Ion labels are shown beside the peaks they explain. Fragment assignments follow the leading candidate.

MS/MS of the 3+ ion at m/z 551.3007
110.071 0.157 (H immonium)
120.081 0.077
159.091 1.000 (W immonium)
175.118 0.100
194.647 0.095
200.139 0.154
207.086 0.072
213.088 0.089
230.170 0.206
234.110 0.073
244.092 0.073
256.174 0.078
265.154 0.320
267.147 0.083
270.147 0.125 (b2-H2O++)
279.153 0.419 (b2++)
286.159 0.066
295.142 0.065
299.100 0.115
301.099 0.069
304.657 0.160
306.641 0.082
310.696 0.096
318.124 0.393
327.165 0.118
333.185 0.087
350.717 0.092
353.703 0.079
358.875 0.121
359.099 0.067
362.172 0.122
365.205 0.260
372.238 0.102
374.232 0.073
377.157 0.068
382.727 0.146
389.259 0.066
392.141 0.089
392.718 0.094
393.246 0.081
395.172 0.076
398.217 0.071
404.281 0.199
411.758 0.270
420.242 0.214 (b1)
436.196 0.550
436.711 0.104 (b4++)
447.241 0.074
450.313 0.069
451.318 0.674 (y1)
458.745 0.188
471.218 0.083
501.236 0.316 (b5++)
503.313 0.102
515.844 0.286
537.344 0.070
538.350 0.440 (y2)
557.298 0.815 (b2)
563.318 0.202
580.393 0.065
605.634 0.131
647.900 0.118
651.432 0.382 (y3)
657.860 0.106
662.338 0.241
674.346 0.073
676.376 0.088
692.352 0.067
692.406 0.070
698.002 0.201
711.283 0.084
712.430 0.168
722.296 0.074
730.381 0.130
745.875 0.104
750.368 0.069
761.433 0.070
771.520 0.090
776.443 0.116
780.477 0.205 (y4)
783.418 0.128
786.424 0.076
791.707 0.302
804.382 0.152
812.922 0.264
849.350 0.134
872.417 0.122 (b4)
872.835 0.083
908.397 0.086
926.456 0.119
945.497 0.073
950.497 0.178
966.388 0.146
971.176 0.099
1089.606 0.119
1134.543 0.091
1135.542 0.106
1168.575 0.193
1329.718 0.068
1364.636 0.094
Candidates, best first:
1. (tmtpro)-N(deam)HWEELSK(tmtpro), 99%
Modified residues: a TMTpro tag on the N-terminus, deamidation on N1 and a TMTpro tag on K8; Calculated mass: 1650.8863 Da; Mass error: -3.6 ppm; Share of listed intensity explained: 31%; Cleavages seen: 6 of 7; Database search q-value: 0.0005

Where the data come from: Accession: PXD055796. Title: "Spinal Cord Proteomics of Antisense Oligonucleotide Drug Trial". Sample: Homo sapiens. Experimental condition: run type: fraction series; material: spinal cord tissue; extract: high-pH reversed-phase peptide fraction; fraction: 60. Protein cleavage by trypsin. Spectra were recorded on Orbitrap Astral using HCD fragmentation.